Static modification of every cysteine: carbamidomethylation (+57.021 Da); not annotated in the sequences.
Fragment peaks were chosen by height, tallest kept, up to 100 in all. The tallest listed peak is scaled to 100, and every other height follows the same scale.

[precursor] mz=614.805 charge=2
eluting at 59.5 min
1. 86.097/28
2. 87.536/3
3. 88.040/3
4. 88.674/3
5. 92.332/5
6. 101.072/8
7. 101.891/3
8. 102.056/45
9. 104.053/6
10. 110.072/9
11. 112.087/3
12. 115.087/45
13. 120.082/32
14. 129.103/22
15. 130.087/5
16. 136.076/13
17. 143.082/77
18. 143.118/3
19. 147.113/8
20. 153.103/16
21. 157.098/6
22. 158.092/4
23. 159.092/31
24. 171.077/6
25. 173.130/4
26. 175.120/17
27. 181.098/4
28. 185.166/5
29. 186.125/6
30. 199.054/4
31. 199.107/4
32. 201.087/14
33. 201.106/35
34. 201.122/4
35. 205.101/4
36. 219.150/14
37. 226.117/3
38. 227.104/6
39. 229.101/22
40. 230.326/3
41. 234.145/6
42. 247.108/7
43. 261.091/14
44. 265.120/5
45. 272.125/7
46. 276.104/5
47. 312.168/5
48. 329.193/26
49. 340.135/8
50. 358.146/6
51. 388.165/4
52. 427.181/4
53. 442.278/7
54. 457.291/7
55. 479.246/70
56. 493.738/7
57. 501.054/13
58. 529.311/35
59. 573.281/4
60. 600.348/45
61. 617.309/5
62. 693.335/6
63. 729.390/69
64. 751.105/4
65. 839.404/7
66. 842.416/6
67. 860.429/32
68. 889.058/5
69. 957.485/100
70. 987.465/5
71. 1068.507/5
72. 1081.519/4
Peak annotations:
- imm. L/I, 86.097
- imm. E, 102.056
- imm. M, 104.053
- imm. R-NH3, 112.087
- a2, 115.087
- b2, 143.082
- y1-NH3, 158.092
- int. SL-CO, 173.130
- y1, 175.120
- int. EP-CO, 199.107
- int. AE, 201.087
- int. PM-CO, 201.106
- int. SL, 201.122
- int. EP, 227.104
- int. PM, 229.101
- int. ME, 261.091
- b3, 272.125
- y3-NH3, 312.168
- y3, 329.193
- int. EPM-H2O, 340.135
- int. EPM, 358.146
- y4, 442.278
- y9 2+, 479.246
- y5, 529.311
- y6, 600.348
- y7, 729.390
- y8-H2O, 842.416
- y8, 860.429
- y9, 957.485
Proposed peptide: AAEPMEASLGPR, probability 99%
Modifications: none | Chemical formula: C51H85N15O18S | Explained intensity: 70% | Bond coverage: 9 of 11 | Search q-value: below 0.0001 | Protein's organism: Mus musculus

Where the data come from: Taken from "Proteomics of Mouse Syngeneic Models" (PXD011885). Source organism: Mus musculus. Sample details: strain: EL4; tumor type: T cell lymphoma; extract: membrane-enriched fraction. Digestion of the proteins employed trypsin. Peptides were fragmented with HCD and the spectra were recorded on Q Exactive.